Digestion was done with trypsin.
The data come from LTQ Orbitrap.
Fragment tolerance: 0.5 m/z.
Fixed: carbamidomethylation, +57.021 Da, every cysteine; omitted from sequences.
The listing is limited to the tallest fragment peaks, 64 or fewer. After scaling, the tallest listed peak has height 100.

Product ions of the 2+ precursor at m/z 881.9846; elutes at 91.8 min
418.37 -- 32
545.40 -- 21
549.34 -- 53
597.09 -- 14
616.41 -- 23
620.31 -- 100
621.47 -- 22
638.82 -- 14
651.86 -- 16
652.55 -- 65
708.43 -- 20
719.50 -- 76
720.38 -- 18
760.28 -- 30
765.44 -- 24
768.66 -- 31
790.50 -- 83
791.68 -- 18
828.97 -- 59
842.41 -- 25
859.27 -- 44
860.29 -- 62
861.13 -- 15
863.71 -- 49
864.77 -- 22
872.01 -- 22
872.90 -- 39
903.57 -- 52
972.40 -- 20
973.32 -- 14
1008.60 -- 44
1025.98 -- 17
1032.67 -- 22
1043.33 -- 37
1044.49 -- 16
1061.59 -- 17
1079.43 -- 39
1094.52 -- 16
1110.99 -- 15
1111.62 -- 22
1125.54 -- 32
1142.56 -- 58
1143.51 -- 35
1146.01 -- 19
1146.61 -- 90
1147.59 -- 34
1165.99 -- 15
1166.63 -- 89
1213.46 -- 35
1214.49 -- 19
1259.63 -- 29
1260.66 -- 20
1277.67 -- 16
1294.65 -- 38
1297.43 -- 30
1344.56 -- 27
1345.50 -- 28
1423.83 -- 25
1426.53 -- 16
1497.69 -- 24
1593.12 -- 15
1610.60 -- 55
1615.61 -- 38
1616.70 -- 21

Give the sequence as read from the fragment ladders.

The neutral mass is 1761.955 Da for the 2+ precursor at m/z 881.9846.

y ladder, read from the C-terminal end, beginning with water plus a proton (19.018):
y? 652.55: +633.53 = a gap (residues unknown)
y? 765.44: +112.89 = L/I
y? 1008.60: +243.16 = tentatively D + K/Q, or E + N, or G + W, or R + S, order unknown
y? 1079.43: +70.83 = A
y? 1166.63: +87.20 = S
y? 1294.65: +128.02 = K/Q
y? 1423.83: +129.18 = E
Gap between the last y ion and the whole peptide (MH+): 339.13 = a gap (residues unknown)

b-ion ladder, read starting at the N-terminus, from a single proton (1.007):
b? 1111.62: +1110.61 = a gap (residues unknown)
b? 1297.43: +185.81 = W
b? 1426.53: +129.10 = E
b? 1497.69: +71.16 = A
b? 1610.60: +112.91 = L/I
Mass difference, last b ion to MH+ minus H2O: 134.35 = a gap (residues unknown)

That gives <gap 339.13>E(K/Q)SA<gap 243.16>LWEAL<gap 134.35>; these steps do not settle the rest. L is written for L/I.

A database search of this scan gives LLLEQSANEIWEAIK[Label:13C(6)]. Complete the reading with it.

339.13: LLL, 339.252 by calculation
243.16: NE, 243.086 by calculation
134.35: K[Label:13C(6)], 134.115 by calculation
The whole peptide comes to 1761.961 Da, against 1761.955 measured.

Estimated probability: 99%
Peak annotations: 652.55 y5; 765.44 y6; 872.90 parent-H2O(2+); 1008.60 y8; 1061.59 y9-H2O; 1079.43 y9; 1094.52 b10-NH3; 1111.62 b10; 1166.63 y10; 1277.67 y11-NH3; 1294.65 y11; 1297.43 b11; 1423.83 y12; 1426.53 b12; 1497.69 b13; 1610.60 b14